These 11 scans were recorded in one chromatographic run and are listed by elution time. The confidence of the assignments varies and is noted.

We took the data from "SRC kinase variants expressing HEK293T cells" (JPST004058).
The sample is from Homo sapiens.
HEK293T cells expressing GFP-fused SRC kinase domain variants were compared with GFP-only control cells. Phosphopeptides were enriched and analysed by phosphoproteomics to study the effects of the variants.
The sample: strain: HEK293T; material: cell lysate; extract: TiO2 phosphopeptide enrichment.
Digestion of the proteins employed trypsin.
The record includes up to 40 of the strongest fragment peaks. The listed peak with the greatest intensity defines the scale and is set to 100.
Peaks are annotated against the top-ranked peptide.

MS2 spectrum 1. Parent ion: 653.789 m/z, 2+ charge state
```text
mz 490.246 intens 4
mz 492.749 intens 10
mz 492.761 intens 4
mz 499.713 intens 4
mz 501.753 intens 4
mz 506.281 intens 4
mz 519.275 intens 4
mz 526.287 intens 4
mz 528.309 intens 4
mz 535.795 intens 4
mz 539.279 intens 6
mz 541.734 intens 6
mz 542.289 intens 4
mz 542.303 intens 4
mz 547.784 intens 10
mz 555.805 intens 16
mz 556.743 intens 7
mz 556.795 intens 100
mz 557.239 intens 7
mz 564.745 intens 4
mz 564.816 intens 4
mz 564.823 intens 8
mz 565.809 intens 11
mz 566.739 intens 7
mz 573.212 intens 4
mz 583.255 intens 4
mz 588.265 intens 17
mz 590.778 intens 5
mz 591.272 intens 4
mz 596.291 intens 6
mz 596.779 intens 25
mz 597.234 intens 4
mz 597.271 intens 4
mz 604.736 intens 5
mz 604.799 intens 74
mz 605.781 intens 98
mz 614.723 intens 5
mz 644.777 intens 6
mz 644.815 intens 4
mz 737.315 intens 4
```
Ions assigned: 566.739 b12++, 588.265 y6, 644.777 precursor-H2O++
Putative IDs:
* M[+15.9949]ADKEAGGSDGPR, 0.35

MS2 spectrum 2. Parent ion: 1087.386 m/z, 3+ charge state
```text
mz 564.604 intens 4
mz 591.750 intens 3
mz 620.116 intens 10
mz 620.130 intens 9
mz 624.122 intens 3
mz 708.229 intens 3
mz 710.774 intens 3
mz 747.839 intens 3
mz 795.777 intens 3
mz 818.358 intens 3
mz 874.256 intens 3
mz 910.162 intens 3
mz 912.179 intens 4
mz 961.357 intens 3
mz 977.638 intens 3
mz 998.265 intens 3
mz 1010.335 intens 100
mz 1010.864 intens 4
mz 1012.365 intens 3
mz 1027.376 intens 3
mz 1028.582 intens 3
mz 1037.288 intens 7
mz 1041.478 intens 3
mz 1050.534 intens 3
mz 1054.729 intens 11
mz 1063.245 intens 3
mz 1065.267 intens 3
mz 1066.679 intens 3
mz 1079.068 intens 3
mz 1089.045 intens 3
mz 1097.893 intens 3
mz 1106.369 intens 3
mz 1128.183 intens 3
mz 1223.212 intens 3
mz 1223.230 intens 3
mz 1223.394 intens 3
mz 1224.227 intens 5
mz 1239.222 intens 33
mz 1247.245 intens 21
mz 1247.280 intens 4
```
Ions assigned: none
Putative IDs: no peptide assigned

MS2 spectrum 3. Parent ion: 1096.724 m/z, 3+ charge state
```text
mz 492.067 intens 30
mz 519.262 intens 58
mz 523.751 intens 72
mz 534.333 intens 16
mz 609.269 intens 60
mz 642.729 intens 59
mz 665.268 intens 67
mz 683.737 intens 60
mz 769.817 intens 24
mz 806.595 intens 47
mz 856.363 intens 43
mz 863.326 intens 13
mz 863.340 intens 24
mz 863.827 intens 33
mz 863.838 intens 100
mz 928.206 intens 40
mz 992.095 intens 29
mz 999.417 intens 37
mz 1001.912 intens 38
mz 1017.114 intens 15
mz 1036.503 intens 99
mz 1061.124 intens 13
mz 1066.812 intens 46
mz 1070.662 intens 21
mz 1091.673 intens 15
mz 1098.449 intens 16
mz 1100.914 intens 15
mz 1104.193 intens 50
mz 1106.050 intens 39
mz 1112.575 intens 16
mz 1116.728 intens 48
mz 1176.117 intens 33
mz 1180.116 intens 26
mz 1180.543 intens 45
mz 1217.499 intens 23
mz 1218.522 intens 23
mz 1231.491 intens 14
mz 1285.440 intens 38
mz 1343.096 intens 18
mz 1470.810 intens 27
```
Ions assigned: none
Putative IDs: unassigned

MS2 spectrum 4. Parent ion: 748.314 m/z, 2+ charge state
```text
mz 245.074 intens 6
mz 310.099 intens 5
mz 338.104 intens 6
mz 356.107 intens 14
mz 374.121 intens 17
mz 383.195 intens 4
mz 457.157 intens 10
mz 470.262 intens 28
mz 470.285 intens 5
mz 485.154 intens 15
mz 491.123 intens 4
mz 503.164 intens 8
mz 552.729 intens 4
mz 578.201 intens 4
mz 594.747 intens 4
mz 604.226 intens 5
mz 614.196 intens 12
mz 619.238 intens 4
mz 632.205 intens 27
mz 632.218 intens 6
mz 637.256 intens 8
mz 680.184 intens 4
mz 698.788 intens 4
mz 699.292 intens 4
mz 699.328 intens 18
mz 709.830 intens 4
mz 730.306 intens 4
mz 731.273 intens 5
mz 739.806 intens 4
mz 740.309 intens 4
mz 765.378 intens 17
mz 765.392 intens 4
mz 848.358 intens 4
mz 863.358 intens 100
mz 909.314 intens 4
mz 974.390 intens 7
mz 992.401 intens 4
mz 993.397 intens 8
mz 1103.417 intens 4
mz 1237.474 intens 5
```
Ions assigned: none
Putative IDs: unknown

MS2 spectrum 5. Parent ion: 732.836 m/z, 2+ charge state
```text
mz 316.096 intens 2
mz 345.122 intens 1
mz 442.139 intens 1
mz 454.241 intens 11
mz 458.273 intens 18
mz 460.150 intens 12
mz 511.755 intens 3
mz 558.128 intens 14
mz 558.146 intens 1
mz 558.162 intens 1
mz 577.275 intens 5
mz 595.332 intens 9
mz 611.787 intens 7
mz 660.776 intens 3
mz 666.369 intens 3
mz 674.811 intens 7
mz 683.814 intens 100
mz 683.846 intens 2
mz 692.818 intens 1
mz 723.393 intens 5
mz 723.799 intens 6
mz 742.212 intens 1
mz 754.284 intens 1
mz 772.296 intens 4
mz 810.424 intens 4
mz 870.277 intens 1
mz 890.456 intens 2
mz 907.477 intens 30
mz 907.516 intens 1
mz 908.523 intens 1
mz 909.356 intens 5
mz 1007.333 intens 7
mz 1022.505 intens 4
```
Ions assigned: 458.273 y4, 683.846 precursor-H3PO4++
Putative IDs:
* AFVDLT[+79.9663]LS[+79.9663]PSVR, 0.45

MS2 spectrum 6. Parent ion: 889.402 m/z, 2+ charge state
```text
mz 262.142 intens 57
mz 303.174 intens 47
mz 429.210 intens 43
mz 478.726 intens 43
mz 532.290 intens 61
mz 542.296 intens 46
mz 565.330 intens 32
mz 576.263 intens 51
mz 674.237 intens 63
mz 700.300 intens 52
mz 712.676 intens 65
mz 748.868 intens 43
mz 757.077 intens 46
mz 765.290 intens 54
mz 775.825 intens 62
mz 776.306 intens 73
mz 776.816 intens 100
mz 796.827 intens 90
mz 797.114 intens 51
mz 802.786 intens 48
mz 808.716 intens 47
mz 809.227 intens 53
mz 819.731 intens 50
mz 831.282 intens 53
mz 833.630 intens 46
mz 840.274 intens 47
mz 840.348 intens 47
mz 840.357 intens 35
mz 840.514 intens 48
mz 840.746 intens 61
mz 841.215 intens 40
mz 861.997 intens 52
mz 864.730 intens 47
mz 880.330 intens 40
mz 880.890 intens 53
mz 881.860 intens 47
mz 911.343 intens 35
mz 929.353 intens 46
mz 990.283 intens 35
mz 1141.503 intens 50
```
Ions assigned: none
Putative IDs: no reliable match

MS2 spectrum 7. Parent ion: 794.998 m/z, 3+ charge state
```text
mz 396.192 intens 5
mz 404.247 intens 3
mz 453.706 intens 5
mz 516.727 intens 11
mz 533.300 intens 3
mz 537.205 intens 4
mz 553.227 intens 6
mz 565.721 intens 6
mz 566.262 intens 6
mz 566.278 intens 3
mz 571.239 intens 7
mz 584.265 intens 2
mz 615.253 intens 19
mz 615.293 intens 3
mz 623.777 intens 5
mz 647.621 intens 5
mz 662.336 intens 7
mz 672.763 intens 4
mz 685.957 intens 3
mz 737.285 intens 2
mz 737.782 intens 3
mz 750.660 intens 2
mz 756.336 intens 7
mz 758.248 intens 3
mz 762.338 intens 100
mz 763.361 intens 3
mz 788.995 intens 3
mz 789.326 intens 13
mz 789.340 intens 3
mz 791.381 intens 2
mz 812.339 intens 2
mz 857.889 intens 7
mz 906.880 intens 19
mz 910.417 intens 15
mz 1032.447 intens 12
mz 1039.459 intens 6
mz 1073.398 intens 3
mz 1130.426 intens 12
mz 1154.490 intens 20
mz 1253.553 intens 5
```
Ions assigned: none
Putative IDs: no confident match

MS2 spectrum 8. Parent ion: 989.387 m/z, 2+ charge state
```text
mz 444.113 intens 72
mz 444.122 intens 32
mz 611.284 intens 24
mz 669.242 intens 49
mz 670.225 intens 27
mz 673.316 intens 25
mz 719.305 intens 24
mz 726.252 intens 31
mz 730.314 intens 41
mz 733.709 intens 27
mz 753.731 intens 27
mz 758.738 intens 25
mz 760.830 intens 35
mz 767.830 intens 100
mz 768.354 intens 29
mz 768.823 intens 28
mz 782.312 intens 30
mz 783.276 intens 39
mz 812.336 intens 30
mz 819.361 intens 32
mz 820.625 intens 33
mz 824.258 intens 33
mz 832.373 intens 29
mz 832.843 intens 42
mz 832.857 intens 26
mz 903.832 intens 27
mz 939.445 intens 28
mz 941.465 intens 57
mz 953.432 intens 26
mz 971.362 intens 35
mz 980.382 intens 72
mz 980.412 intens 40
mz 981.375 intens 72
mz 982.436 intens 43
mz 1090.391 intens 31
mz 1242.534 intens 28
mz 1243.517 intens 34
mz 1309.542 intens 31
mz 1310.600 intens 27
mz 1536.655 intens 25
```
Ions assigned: none
Putative IDs: unknown

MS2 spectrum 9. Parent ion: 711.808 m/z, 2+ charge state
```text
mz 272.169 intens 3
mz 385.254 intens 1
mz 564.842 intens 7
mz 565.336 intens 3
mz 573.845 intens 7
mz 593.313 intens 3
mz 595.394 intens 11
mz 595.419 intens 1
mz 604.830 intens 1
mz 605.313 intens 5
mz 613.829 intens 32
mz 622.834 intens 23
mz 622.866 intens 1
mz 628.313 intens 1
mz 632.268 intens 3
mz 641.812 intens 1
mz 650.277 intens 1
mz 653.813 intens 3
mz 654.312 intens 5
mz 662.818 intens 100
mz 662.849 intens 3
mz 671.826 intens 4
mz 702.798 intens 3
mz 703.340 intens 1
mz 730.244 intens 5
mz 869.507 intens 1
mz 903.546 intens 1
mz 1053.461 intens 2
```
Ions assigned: none
Putative IDs: unidentified

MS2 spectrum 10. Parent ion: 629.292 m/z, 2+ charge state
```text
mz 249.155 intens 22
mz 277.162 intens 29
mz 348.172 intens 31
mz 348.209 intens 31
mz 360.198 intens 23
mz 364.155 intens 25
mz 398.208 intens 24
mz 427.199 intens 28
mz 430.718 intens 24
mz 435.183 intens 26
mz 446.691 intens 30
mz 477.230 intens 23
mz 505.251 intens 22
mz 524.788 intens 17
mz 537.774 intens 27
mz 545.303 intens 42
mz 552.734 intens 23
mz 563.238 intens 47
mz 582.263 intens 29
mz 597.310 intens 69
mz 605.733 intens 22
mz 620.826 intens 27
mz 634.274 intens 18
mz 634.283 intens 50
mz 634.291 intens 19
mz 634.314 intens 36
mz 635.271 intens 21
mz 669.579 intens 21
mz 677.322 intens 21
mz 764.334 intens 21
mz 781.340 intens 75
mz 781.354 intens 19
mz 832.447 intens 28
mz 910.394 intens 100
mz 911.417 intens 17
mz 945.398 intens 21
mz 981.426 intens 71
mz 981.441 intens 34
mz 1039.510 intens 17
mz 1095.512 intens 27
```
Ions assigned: none
Putative IDs: unknown

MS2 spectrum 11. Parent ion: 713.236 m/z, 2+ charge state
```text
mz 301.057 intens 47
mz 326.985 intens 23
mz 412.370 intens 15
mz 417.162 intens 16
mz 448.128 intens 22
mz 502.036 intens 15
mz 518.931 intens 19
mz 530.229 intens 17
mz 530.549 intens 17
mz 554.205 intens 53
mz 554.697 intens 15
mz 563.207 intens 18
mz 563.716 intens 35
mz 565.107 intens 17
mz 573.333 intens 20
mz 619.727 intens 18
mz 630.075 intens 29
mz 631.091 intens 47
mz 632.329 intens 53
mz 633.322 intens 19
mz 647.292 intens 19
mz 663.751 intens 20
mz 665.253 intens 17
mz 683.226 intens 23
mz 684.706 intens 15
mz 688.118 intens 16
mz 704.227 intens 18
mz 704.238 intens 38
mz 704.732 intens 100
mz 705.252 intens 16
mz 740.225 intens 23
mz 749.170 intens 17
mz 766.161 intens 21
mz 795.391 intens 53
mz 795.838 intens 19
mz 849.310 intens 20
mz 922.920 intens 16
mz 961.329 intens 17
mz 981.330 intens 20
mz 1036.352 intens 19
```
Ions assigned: none
Putative IDs: none found